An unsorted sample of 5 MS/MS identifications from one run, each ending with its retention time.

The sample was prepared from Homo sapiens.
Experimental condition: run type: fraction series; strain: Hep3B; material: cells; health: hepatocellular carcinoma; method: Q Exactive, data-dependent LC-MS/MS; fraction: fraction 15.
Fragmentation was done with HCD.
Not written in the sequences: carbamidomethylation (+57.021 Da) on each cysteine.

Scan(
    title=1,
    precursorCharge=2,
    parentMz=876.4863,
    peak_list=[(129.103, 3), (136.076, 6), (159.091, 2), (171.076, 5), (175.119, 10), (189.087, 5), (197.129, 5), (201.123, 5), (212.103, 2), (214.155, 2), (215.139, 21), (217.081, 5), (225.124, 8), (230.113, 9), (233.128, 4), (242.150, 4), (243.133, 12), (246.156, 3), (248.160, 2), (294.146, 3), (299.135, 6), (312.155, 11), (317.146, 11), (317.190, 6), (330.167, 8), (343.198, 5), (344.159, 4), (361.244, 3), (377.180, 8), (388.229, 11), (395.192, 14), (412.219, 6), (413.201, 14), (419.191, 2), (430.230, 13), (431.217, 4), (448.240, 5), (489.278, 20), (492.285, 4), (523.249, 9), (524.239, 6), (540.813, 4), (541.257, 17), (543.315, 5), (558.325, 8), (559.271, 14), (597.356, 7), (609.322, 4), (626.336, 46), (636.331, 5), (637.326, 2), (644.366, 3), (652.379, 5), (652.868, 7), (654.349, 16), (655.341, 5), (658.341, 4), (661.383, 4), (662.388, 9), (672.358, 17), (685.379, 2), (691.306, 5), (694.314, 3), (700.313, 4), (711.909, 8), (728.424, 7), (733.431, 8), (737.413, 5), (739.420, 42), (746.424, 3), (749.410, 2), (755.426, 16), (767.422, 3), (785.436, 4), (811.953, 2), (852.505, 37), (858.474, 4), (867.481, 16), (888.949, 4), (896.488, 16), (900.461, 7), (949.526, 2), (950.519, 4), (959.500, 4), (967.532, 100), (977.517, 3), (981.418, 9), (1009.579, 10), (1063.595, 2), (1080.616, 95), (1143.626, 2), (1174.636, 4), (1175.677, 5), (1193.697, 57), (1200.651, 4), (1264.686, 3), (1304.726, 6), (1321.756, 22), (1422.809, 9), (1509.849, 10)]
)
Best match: ELSTQLIDIIHTAAAR, probability 99%
Fragment matches: int(ST-H2O) (171.076) | y1 (175.119) | int(ST) (189.087) | int(LS) (201.123) | int(TQ-H2O) (212.103) | int(QL-CO) (214.155) | a2 (215.139) | b2-H2O (225.124) | int(TQ) (230.113) | int(QL) (242.150) | b2 (243.133) | y2 (246.156) | int(STQ-H2O) (299.135) | b3-H2O (312.155) | int(STQ) (317.146) | y3 (317.190) | b3 (330.167) | int(TQL) (343.198) | y4 (388.229) | b4-H2O (413.201) | int(LSTQ) (430.230) | b4 (431.217) | y5 (489.278) | y10 2+ (540.813) | b5-H2O (541.257) | b5 (559.271) | y11 2+ (597.356) | y6 (626.336) | y12-H2O 2+ (652.379) | y12-NH3 2+ (652.868) | b6-H2O (654.349) | y12 2+ (661.383) | b6 (672.358) | y13 2+ (711.909) | y7 (739.420) | y14-H2O 2+ (746.424) | y14 2+ (755.426) | b7-H2O (767.422) | b7 (785.436) | y15 2+ (811.953) | y8 (852.505) | precursor-H2O 2+ (867.481) | b8 (900.461) | y9-H2O (949.526) | y9-NH3 (950.519) | y9 (967.532) | y10-NH3 (1063.595) | y10 (1080.616) | y11-H2O (1175.677) | y11 (1193.697) | y12-NH3 (1304.726) | y12 (1321.756) | y13 (1422.809) | y14 (1509.849)
Elution time: 44.2 minutes

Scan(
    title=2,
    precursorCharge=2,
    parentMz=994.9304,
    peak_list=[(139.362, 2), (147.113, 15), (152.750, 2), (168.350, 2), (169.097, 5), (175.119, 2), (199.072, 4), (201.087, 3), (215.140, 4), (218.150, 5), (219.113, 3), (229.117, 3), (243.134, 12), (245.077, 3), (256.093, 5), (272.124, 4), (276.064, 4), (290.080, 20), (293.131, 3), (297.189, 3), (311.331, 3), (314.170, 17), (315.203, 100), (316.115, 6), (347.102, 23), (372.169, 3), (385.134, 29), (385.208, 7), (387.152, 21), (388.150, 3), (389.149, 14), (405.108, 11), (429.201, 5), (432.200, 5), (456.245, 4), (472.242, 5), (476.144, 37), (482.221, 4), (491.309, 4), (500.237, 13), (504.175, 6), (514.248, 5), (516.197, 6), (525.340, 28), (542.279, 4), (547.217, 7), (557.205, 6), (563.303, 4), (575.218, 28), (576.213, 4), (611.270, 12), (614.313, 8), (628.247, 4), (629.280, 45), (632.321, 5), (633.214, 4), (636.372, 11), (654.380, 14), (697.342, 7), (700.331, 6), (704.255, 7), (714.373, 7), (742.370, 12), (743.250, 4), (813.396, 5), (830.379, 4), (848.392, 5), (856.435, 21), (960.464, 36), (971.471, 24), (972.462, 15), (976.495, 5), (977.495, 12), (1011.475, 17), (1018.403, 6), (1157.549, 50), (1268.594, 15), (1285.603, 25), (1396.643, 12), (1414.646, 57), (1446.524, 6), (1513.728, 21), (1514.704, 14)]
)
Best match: ADCEVEQWDSDEPIPAK, probability 99%
Fragment matches: y1 (147.113) | int(PA) (169.097) | y2 (218.150) | int(EV) (229.117) | int(DE) (245.077) | int(DC) (276.064) | int(CE) (290.080) | y3 (315.203) | b3 (347.102) | int(CEV) (389.149) | int(DCE) (405.108) | b4 (476.144) | int(DCEV) (504.175) | y5 (525.340) | a5 (547.217) | b5-H2O (557.205) | b5 (575.218) | y6-H2O (636.372) | y6 (654.380) | b6 (704.255) | y8 (856.435) | y9 (971.471) | b8 (1018.403) | y10 (1157.549) | y11-NH3 (1268.594) | y11 (1285.603) | y12-H2O (1396.643) | y12 (1414.646) | b12-H2O (1446.524) | y13 (1513.728)
Elution time: 29.2 minutes

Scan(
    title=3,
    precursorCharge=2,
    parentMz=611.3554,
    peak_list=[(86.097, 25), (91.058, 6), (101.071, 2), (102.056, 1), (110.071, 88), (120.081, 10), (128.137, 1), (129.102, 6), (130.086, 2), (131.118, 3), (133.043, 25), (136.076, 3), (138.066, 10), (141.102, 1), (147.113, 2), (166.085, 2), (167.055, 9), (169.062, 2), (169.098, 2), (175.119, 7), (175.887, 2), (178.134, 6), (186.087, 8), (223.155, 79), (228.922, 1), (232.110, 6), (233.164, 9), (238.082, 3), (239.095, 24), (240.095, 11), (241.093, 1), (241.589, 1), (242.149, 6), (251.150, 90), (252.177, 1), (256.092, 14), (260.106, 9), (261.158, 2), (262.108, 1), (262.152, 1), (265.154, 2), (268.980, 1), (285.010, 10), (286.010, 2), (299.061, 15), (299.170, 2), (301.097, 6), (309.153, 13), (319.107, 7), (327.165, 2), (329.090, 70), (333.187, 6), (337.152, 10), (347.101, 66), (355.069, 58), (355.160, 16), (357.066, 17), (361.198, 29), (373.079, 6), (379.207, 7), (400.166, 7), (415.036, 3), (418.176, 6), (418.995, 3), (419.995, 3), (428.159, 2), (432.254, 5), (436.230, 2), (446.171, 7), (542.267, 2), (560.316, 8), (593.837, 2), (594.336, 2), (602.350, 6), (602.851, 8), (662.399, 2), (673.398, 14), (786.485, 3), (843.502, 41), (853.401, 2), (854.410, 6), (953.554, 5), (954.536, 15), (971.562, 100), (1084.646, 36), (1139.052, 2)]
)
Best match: HLQGLIQVASR, probability 99%
Fragment matches: imm(L/I) (86.097) | imm(Q) (101.071) | imm(H) (110.071) | y1 (175.119) | int(QG) (186.087) | a2 (223.155) | int(LQ) (242.149) | b2 (251.150) | y2 (262.152) | int(LQG) (299.170) | y3 (333.187) | b3-H2O (361.198) | b3 (379.207) | y4 (432.254) | b4 (436.230) | y5 (560.316) | precursor-H2O 2+ (602.350) | precursor-NH3 2+ (602.851) | b6 (662.399) | y6 (673.398) | y7 (786.485) | y8 (843.502) | y9-H2O (953.554) | y9-NH3 (954.536) | y9 (971.562) | y10 (1084.646)
Elution time: 24.7 minutes

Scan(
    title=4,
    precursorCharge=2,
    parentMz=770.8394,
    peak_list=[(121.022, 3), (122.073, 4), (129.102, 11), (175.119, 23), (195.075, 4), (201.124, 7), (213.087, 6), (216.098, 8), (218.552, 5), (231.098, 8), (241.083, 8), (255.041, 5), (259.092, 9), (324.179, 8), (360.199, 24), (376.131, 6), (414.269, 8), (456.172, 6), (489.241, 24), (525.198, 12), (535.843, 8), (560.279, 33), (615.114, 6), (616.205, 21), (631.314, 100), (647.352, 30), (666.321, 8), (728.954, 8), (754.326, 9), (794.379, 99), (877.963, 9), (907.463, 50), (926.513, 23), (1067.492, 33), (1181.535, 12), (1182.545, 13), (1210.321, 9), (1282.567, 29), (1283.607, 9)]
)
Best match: EETNCLYAAEGQR, probability 99%
Fragment matches: y1 (175.119) | int(TN) (216.098) | a2 (231.098) | b2-H2O (241.083) | b2 (259.092) | y3 (360.199) | int(TNC) (376.131) | b4-H2O (456.172) | y4 (489.241) | y5 (560.279) | b5-H2O (616.205) | y6 (631.314) | y7 (794.379) | y8 (907.463) | y9 (1067.492) | y10 (1181.535) | y10 13C (1182.545)
Elution time: 20.0 minutes

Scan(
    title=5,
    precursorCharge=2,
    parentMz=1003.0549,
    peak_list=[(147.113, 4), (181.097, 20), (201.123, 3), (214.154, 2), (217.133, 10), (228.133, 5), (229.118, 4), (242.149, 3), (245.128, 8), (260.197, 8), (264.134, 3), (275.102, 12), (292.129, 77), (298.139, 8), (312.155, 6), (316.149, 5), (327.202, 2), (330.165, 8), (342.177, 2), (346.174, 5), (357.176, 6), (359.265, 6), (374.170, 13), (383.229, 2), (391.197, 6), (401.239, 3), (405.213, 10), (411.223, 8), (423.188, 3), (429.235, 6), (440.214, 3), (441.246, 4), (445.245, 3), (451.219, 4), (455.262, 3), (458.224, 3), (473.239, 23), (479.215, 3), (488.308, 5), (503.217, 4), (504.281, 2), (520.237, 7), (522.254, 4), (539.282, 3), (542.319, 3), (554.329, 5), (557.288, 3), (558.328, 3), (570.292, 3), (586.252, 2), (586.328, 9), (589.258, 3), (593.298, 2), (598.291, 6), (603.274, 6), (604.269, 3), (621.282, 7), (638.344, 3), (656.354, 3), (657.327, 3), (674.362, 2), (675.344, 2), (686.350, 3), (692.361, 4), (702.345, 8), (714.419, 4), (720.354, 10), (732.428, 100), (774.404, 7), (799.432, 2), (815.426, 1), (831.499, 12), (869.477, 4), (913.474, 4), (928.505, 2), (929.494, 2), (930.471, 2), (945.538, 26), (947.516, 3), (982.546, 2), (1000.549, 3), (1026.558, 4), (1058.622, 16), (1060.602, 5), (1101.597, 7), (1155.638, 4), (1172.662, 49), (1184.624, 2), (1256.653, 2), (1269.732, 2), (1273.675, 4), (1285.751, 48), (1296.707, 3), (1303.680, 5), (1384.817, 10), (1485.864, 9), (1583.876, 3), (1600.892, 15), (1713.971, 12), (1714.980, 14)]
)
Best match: YQIDTVINLNVPFEVIK, probability 99%
Fragment matches: y1 (147.113) | int(TV) (201.123) | int(QI-CO) (214.154) | int(PF-CO) (217.133) | int(IN) (228.133) | int(ID) (229.118) | int(QI) (242.149) | int(PF) (245.128) | y2 (260.197) | a2 (264.134) | b2-NH3 (275.102) | b2 (292.129) | int(DTV-H2O) (298.139) | int(IDT-H2O) (312.155) | int(DTV) (316.149) | int(VIN) (327.202) | int(IDT) (330.165) | int(NLN) (342.177) | int(QID) (357.176) | y3 (359.265) | int(PFE) (374.170) | b3 (405.213) | int(IDTV) (429.235) | int(NLNV) (441.246) | int(INLN) (455.262) | int(QIDT) (458.224) | int(VPFE) (473.239) | y4 (488.308) | b4-NH3 (503.217) | b4 (520.237) | b5-H2O (603.274) | b5 (621.282) | a6 (692.361) | b6-H2O (702.345) | y6-H2O (714.419) | b6 (720.354) | y6 (732.428) | b7-H2O (815.426) | y7 (831.499) | y8-NH3 (928.505) | y8 (945.538) | y9 (1058.622) | y10-NH3 (1155.638) | y10 (1172.662) | b11-NH3 (1256.653) | b11 (1273.675) | y11 (1285.751) | y12 (1384.817) | y13 (1485.864) | y14-NH3 (1583.876) | y14 (1600.892) | y15 (1713.971) | y15 13C (1714.980)
Elution time: 51.3 minutes